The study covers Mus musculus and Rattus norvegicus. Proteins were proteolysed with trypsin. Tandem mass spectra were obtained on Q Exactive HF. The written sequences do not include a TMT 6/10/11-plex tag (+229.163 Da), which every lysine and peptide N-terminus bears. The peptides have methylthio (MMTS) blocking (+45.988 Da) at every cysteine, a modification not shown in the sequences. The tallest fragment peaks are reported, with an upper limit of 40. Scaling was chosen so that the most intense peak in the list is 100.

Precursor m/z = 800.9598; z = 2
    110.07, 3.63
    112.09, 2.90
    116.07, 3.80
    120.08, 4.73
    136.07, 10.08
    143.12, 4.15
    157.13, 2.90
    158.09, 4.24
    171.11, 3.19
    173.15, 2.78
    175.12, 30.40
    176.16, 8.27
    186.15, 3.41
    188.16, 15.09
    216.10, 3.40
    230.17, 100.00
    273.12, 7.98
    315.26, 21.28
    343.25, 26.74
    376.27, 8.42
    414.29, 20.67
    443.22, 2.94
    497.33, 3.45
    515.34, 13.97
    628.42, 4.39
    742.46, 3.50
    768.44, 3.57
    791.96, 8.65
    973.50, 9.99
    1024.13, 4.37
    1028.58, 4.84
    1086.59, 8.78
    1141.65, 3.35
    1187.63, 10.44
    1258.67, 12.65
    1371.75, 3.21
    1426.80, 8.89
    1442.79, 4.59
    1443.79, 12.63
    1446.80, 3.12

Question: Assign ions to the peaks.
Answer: 175.12: y1, 973.50: y10, 1086.59: y11, 1187.63: y12, 1258.67: y13, 343.25: b1, 414.29: b2, 515.34: b3, 628.42: b4, 742.46: b6, 1028.58: b9, 1426.80: b13, 158.09: y1-NH3, 273.12: y2-NH3, 443.22: y4-NH3, 497.33: b3-H2O, 315.26: a1, 791.96: p-H2O++, 143.12: internal LG-CO, 171.11: internal LG, 216.10: internal SQ, 112.09: R-NH3 immonium, 230.17: intact tag

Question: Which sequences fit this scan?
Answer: LATLGGSQALGLDR, probability 0.99

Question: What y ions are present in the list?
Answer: y1, y10, y11, y12 and y13.

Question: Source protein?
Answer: Guanine deaminase (Gda, Q9WTT6, Rattus norvegicus), residues 371 to 384.

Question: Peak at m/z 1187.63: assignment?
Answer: It is y12 at m/z 1187.63: the last 12 residues (TLGGSQALGLDR), charge 1+.